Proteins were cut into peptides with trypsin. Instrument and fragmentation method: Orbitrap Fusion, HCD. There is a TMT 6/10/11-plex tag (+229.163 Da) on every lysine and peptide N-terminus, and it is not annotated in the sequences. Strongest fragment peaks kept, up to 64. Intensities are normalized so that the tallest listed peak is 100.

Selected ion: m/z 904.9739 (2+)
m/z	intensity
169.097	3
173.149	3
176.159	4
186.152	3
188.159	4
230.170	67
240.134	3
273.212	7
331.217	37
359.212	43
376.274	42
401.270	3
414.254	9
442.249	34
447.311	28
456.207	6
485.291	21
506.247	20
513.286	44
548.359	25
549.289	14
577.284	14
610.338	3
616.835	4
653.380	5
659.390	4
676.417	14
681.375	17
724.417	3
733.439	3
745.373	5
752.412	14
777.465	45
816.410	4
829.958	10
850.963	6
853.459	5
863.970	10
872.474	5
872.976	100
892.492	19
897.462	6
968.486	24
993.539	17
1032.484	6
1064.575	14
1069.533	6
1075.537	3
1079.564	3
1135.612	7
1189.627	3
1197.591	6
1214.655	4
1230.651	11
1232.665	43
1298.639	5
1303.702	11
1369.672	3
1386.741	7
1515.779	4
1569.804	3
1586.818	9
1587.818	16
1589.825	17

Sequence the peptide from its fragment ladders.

From precursor m/z 904.9739 and charge 2+, the neutral mass comes to 1807.933 Da.

y-ion ladder, read starting at the C-terminus, from H2O plus a proton (19.018):
y1 376.274: +357.256 = K(+229.16)
y2 447.311: +71.037 = A
y3 548.359: +101.048 = T
y4 676.417: +128.058 = Q
y5 777.465: +101.048 = T
y6 892.492: +115.027 = D
y7 993.539: +101.047 = T
y8 1064.575: +71.036 = A
y9 1135.612: +71.037 = A
y10 1232.665: +97.053 = P
y11 1303.702: +71.037 = A
How far from the last y ion to MH+? 505.24 = a mass that would fit E + M(+15.99), after taking off the terminal +229.16

b series, N-terminal end first, starting from the mass of a proton (1.007):
b1 359.212: +358.205 = E with the terminal +229.16
b2 506.247: +147.035 = M(+15.99)
b3 577.284: +71.037 = A
b5 745.373: +168.089 = a mass that would fit A + P
b6 816.410: +71.037 = A
b8 1032.484: +216.074 = a mass that would fit C + L/I, or D + T, or E + S

Assigned peptide EM[+15.9949]APAATDTQTAK, theoretical mass 1807.939 Da.

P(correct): 99%
Annotated peaks: y1 at 376.274, y2 at 447.311, y3 at 548.359, y4 at 676.417, y5 at 777.465, y6 at 892.492, y7 at 993.539, y8 at 1064.575, y9 at 1135.612, y10 at 1232.665, y10++ at 616.835, y11 at 1303.702, b1 at 359.212, b2 at 506.247, b3 at 577.284, b5 at 745.373, b6 at 816.410, b8 at 1032.484, y4-NH3 at 659.390, y10-H2O at 1214.655, y12-CH4SO at 1386.741, b2-CH4SO at 442.249, b3-CH4SO at 513.286, b4-CH4SO at 610.338, b5-CH4SO at 681.375, b6-CH4SO at 752.412, b7-CH4SO at 853.459, b8-CH4SO at 968.486, b9-CH4SO at 1069.533, b10-CH4SO at 1197.591, b11-CH4SO at 1298.639, b12-CH4SO at 1369.672, a1 at 331.217, a3 at 549.289, p-CH4SO++ at 872.976, int. AP at 169.097, int. APA at 240.134, int. PAATD at 456.207, intact tag at 230.170